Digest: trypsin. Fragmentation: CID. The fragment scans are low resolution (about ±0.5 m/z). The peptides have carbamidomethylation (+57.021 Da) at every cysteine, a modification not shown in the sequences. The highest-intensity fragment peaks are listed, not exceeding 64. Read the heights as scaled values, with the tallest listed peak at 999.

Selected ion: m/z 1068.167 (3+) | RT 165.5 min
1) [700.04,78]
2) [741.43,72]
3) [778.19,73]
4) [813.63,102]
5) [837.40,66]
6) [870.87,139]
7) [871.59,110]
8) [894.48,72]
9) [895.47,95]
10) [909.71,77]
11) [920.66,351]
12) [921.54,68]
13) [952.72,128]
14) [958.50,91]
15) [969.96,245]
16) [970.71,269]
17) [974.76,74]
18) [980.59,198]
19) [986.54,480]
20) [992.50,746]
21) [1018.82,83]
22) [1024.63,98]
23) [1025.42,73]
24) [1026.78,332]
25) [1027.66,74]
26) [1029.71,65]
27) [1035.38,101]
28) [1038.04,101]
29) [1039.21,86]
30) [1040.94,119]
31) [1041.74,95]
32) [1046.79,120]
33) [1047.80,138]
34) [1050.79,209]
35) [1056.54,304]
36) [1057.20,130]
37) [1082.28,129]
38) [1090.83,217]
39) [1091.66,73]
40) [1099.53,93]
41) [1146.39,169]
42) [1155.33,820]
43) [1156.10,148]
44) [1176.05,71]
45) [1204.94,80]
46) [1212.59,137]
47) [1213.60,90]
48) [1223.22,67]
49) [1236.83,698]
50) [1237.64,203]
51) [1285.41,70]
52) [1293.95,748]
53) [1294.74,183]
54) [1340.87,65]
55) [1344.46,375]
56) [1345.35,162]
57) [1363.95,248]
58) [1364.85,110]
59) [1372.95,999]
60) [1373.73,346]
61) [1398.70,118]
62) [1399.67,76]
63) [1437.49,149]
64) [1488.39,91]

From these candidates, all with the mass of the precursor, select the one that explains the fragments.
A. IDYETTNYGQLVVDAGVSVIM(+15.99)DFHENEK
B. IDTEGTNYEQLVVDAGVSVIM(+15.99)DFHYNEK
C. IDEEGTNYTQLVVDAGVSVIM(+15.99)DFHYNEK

Answer B: IDTEGTNYEQLVVDAGVSVIM(+15.99)DFHYNEK.

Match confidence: 99%
Fragment ions:
y6: 837.40
y8: 1099.53
y9: 1212.59
y11: 1398.70
y11^2: 700.04
y13^2: 778.19
y14^2: 813.63
y15^2: 870.87
y16^2: 920.66
y17^2: 969.96
y18^2: 1026.78
y19^2: 1090.83
y20^2: 1155.33
y21^2: 1236.83
y22^2: 1293.95
y23^2: 1344.46
y24^2: 1372.95
y25^2: 1437.49
y26^3: 992.50
b8: 894.48
y9 iso1: 1213.60
y11 iso1: 1399.67